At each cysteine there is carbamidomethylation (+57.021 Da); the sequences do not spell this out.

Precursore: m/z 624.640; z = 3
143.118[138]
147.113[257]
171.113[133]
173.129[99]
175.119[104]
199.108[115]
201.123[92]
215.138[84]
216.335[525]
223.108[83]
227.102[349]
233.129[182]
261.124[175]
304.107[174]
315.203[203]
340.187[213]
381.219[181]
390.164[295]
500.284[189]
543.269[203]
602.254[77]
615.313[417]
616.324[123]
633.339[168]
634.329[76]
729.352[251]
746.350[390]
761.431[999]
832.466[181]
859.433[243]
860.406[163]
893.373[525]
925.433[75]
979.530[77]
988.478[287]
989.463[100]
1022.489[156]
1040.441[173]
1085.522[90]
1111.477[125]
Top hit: YQRENSDFAPFRVDK
How sure: 0.90
Modifications: none; Elemental formula: C83H122N24O26; Theoretical neutral mass: 1870.8962 Da; Intensity explained: 32%; Cleavages seen: 4 of 14; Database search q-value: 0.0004; Measured neutral mass: 1870.898 Da; Stretches of unproven order: Y1-D7, P10-D14
Ion assignments:
761.431 y6
893.373 b7
147.113 y1
500.284 y4-NH3
381.219 y6²⁺
832.466 y7
1040.441 b8
1111.477 b9
979.530 y8

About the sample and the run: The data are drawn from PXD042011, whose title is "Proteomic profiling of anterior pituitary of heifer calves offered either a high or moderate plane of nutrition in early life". Source organism: Bos taurus. Experimental condition: material: anterior pituitary; treatment: high plane of nutrition; time: 21 weeks of age. The peptides come from proteins digested with trypsin. The fragmentation method was HCD, and the measurements were made on Q Exactive HF.